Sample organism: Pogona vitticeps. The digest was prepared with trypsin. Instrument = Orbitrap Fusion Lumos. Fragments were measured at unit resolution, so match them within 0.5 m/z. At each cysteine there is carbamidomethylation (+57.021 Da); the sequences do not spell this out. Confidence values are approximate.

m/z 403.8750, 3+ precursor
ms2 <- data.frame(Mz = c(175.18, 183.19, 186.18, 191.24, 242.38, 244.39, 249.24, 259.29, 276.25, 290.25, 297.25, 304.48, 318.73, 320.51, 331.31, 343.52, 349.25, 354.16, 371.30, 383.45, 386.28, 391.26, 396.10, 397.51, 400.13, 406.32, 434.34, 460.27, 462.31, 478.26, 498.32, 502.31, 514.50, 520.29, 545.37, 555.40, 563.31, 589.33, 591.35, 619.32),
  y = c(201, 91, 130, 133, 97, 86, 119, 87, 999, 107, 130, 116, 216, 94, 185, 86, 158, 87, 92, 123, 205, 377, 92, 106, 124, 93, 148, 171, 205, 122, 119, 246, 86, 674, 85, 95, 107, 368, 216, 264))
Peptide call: GKYIEVEDTR
Match probability: 0.99
Molecular formula: C52H84N14O19
Monoisotopic mass: 1208.6037 Da
Precursor error: -0.5 ppm
Bonds covered: 8 of 9
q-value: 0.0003
Protein: Aquaporin-4 (AQP4, A0A6J0SY62)
Precursor neutral mass: 1208.603 Da
Fragment assignments: 175.18 (y1) | 276.25 (y2) | 391.26 (y3) | 520.29 (y4) | 619.32 (y5) | 186.18 (b2) | 349.25 (b3) | 462.31 (b4) | 591.35 (b5) | 502.31 (y4-H2O) | 434.34 (a4)